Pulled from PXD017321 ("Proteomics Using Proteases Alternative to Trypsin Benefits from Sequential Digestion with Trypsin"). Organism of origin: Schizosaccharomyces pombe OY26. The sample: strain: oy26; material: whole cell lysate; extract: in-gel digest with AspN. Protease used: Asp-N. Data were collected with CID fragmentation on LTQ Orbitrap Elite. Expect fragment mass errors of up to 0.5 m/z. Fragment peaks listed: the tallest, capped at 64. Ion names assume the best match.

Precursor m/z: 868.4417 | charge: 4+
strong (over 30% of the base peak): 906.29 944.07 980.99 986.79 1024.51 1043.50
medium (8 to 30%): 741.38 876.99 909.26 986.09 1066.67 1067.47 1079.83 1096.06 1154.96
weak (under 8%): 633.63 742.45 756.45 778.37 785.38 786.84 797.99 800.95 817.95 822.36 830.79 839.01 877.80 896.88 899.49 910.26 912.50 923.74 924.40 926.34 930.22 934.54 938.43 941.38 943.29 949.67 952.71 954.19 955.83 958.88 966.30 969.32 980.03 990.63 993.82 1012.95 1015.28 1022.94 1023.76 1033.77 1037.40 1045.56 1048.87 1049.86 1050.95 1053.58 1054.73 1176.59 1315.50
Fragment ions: 909.26 y14(2+), 876.99 y21(3+), 906.29 y22(3+), 1066.67 y27(3+), 1096.06 y28(3+), 756.45 b8
Sequence: DASAGIQLSPQFVKLVSWYDNEWGYSRRVV
Estimated probability: 90%
Theoretical neutral mass: 3469.7419 Da; Precursor mass error: -1.2 ppm; Share of listed intensity explained: 17%; Backbone bonds with an ion: 5 of 29; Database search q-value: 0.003; Species: Schizosaccharomyces pombe; Order not shown by the fragments: D1-A2, A4-L8, P10-V16, S17-V30